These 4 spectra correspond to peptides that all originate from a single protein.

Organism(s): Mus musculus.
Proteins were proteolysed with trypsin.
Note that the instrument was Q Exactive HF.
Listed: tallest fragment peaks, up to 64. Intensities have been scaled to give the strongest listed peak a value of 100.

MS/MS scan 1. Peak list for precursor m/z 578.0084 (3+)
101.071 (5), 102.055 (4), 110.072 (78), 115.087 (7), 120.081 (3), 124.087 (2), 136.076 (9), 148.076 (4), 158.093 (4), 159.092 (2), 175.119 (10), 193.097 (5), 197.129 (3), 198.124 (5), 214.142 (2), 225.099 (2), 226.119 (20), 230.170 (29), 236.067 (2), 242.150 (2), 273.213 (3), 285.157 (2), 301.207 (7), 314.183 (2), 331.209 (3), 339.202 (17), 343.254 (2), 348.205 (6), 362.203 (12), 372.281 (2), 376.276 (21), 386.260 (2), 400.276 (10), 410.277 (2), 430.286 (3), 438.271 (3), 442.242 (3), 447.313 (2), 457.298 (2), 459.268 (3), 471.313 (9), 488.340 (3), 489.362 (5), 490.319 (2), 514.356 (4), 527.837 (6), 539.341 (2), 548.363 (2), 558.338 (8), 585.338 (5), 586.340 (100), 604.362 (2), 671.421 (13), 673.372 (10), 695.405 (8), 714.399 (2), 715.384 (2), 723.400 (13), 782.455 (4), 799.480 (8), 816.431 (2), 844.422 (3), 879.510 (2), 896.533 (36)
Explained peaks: imm(Q) 101.071; imm(H) 110.072; y1-NH3 158.093; y1 175.119; internal PQ-CO 198.124; internal PQ 226.119; tag ion 230.170; internal QL 242.150; a1 273.213; internal VQG 285.157; b1 301.207; y3-NH3 314.183; y3 331.209; internal IPQ 339.202; internal HIP 348.205; b5++ 362.203; a2 372.281; b2 400.276; internal PQLV 438.271; y4-NH3 442.242; y4 459.268; b3 471.313; y5 558.338; b4 586.340; y6 671.421; a5 695.405; b5 723.400; y7-NH3 782.455; y7 799.480; y8-NH3 879.510; y8 896.533
Leading candidate: (+229.16)-AVADHIPQLVQGVR
Match confidence: almost certain, 99%

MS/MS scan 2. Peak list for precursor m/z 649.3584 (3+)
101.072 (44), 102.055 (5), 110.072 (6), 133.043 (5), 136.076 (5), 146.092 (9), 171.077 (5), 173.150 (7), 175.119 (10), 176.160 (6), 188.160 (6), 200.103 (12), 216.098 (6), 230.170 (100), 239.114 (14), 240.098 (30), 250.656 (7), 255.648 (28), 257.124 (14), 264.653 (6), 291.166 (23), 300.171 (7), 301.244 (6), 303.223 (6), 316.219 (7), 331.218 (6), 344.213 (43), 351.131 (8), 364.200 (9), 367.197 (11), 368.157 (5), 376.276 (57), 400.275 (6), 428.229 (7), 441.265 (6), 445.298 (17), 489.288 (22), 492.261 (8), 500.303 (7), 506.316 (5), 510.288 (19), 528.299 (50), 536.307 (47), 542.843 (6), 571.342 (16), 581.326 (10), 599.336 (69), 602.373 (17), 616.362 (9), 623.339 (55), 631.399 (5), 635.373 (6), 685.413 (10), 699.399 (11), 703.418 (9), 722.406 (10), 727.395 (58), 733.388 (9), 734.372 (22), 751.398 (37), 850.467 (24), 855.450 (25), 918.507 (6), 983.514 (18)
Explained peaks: imm(Q) 101.072; imm(C(cam)) 133.043; internal AQ 200.103; internal QS 216.098; tag ion 230.170; internal QQ 257.124; a1 316.219; b1 344.213; y4-H2O++ 367.197; y1 376.276; b2 441.265; a3 500.303; b3-H2O 510.288; b3 528.299; y2 536.307; a4 571.342; b4-H2O 581.326; b4 599.336; y3 623.339; a5 699.399; b5 727.395; y4-H2O 733.388; y4-NH3 734.372; y4 751.398; y5 850.467; b6 855.450; b7 983.514
Leading candidate: (+229.16)-NPSAQQQLVQSC(+57.02)K(+229.16)
Match confidence: almost certain, 99%

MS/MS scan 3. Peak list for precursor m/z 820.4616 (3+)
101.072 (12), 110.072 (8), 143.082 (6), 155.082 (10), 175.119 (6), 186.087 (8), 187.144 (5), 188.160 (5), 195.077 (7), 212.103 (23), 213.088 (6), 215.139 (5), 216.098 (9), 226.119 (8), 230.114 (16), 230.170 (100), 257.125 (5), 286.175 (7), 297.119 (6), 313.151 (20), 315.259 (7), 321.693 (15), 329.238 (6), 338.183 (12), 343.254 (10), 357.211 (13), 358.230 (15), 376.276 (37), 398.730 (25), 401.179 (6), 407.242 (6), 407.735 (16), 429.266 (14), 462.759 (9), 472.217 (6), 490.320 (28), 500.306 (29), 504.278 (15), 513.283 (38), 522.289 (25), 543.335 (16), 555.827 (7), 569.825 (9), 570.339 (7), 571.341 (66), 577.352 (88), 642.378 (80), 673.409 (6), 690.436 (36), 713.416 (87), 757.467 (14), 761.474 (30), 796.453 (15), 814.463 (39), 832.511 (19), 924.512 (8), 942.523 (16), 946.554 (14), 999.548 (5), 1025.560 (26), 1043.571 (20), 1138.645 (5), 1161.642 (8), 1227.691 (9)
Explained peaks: imm(Q) 101.072; internal AA 143.082; internal NA 186.087; internal TI-CO 187.144; internal TQ-H2O 212.103; internal TI 215.139; internal SQ 216.098; internal TQ 230.114; tag ion 230.170; internal NAA 257.125; internal TIA 286.175; internal TIAA 357.211; b1 358.230; y1 376.276; internal ASQN 401.179; b2 429.266; y2 490.320; b3 500.306; b4 571.341; y3 577.352; b5 642.378; y4-NH3 673.409; y4 690.436; b6 713.416; y5 761.474; b7-H2O 796.453; b7 814.463; y6 832.511; b8-H2O 924.512; b8 942.523; y7 946.554; b9-H2O 1025.560; b9 1043.571; b10-H2O 1138.645; y9 1161.642; b11 1227.691
Leading candidate: (+229.16)-QAAAAATQTIAASQNAAISNK(+229.16)
Match confidence: almost certain, 99%

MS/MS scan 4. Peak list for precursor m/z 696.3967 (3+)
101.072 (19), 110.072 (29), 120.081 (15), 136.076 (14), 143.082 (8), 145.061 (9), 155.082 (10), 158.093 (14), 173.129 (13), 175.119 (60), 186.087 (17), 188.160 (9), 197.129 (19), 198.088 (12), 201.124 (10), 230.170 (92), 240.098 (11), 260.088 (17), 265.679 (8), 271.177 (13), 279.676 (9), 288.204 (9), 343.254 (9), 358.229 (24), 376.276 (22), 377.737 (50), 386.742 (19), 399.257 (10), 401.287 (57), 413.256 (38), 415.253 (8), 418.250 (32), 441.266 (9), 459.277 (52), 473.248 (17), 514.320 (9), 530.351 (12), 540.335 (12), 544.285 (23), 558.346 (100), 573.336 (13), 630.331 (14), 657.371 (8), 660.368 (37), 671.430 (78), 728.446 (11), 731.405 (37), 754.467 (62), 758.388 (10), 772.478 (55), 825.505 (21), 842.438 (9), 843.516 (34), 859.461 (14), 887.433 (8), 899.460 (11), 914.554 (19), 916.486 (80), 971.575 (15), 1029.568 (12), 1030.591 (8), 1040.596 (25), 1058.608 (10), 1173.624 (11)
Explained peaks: imm(Q) 101.072; internal AA 143.082; internal GS 145.061; y1-NH3 158.093; internal TV-CO 173.129; y1 175.119; internal GQ 186.087; internal TV 201.124; tag ion 230.170; internal SGD 260.088; y2-NH3 271.177; y2 288.204; b1 358.229; y3 401.287; internal TVLT 415.253; b2-H2O 441.266; b2 459.277; a3 530.351; b3-H2O 540.335; b3 558.346; y5 573.336; y6 660.368; b4 671.430; y7 731.405; b5-H2O 754.467; b5 772.478; b6-H2O 825.505; y8-NH3 842.438; b6 843.516; y8 859.461; y9-NH3 899.460; b7 914.554; y9 916.486; b8 971.575; y10 1029.568; b9-H2O 1040.596; b9 1058.608; y12 1173.624
Leading candidate: (+229.16)-QTVLTAAGSIGQASGDLLR
Match confidence: almost certain, 99%

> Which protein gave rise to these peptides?
Talin-2 (Tln2, Q71LX4).